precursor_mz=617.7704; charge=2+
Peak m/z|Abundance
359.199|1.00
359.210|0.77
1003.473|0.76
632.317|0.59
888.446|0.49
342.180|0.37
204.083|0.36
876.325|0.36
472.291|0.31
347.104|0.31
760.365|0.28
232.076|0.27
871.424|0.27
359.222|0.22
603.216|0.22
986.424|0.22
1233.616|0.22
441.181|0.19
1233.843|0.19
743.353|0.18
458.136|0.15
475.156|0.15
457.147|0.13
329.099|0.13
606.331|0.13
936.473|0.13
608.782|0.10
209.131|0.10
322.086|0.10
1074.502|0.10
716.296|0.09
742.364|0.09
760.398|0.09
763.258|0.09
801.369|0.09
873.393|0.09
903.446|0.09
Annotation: a2 = 204.083, b2 = 232.076, y3-NH3 = 342.180, b3 = 347.104, y3 = 359.199, b4-H2O = 457.147, b4-NH3 = 458.136, y4 = 472.291, b4 = 475.156, b5 = 603.216, y5 = 632.317, y6-H2O = 742.364, y6-NH3 = 743.353, y6 = 760.365, b6 = 763.258, y7-NH3 = 871.424, b7 = 876.325, y7 = 888.446, y8-NH3 = 986.424, y8 = 1003.473, y9 = 1074.502
Putative peptide: C[Carbamidomethyl]ADQQC[Carbamidomethyl]IPSR - 0.99
Mods: carbamidomethylation on C1 and carbamidomethylation on C6
Elemental formula: C47H79N17O18S2
Theoretical neutral mass: 1233.5230 Da
Precursor error: +2.6 ppm
Matched intensity: 71%
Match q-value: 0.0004
Observed mass: 1233.526 Da

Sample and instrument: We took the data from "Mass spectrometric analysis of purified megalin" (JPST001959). The sample material stems from Rattus rattus. Experimental condition: extract: purified megalin with co-purified proteins. Cleavage enzyme: trypsin. Measurements were performed with TripleTOF 5600 as the instrument.